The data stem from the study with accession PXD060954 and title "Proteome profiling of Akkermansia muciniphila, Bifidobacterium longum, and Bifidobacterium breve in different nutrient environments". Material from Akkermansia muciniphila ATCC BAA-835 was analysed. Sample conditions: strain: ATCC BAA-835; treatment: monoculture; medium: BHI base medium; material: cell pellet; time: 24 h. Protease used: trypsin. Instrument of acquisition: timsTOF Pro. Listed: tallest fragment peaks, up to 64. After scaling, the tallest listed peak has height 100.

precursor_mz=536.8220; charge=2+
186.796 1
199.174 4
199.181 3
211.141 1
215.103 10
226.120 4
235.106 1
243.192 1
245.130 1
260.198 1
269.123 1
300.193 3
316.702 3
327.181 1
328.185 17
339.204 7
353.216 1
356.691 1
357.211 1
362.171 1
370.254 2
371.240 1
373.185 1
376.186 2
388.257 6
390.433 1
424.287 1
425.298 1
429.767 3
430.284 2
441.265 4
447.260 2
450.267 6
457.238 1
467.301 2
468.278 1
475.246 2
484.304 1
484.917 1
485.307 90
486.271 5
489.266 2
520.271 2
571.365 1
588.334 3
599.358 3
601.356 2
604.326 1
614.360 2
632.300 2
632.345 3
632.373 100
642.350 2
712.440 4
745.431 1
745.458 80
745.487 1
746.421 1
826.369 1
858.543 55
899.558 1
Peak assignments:
215.103: b2
245.130: int. FP
260.198: y2
300.193: a3
328.185: b3
339.204: int. PQL
373.185: int. FPQ
388.257: y3
441.265: b4
468.278: y4-17
485.307: y4
486.271: int. LFPQ
588.334: b5
632.373: y5
745.458: y6
858.543: y7
Candidate: DVLLFPQLK
Estimated confidence: 0.99
Share of listed intensity explained: 82%
Bond coverage: 6 of 8
Taxon: Akkermansia muciniphila
Precursor neutral mass: 1071.629 Da
Order taken from the database: D1-V2, L8-K9